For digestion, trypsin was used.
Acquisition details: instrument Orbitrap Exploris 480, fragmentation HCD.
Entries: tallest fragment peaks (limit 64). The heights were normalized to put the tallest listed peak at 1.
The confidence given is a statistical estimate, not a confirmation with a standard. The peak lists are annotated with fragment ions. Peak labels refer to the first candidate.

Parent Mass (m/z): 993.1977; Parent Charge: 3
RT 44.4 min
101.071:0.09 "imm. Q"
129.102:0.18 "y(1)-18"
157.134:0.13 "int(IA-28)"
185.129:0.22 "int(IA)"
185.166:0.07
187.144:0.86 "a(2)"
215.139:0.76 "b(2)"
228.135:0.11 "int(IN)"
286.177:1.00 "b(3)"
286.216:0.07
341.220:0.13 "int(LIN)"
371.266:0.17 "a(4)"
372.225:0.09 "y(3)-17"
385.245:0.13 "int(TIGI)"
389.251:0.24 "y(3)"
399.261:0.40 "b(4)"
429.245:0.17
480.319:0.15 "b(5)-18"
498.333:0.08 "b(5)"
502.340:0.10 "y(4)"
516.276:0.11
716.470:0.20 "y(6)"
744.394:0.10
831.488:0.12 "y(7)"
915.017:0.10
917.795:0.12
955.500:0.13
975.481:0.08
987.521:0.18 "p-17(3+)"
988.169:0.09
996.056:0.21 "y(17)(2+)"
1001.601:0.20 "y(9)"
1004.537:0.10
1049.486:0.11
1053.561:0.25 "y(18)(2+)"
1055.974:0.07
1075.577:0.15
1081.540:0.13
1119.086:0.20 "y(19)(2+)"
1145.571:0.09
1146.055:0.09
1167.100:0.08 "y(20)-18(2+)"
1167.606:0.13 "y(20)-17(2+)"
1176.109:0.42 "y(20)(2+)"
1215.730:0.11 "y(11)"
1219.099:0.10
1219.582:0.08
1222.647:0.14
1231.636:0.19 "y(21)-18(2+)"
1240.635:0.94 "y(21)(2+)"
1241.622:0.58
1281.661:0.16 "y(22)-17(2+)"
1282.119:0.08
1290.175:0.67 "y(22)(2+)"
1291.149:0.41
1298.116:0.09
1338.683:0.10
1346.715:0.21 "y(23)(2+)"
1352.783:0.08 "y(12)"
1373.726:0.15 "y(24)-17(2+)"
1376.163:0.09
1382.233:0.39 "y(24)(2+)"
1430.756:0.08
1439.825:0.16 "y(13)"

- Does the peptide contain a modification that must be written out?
  Negative.

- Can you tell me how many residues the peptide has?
  The peptide has 26 residues.

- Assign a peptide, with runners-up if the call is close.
  TIALVENMDYFQLSHTIGIDTLINKK
Posterior probability: 99%
Probable co-eluting peptide: VAEDANYFAFLDISPNAK (2+), giving y(4) 429.245, y(5) 516.276, y(7) 744.394, y(9) 1004.537, y(10) 1075.577, y(11) 1222.647